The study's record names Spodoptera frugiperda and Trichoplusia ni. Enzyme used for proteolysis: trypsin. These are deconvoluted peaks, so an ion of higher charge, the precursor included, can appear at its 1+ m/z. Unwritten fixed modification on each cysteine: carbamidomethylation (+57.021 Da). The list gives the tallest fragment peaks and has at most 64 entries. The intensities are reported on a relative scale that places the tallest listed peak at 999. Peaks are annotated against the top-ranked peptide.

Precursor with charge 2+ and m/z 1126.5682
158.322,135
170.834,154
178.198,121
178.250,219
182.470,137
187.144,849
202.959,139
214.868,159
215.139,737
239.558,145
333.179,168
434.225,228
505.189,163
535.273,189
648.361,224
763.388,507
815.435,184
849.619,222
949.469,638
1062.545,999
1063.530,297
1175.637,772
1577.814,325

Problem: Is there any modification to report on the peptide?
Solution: Modifications to report: none.

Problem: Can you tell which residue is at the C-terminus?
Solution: K, that is, lysine.

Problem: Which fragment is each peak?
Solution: 333.179 y3 +GEK | 434.225 y4 +T | 535.273 y5 +T | 648.361 y6 +L | 763.388 y7 +D | 949.469 y8 +W | 1062.545 y9 +L | 1175.637 y10 +I | 1577.814 y14 | 215.139 b2 +TL | 187.144 a2

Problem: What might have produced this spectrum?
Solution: TLASSSQDSSLILWDLTTGEK (99%)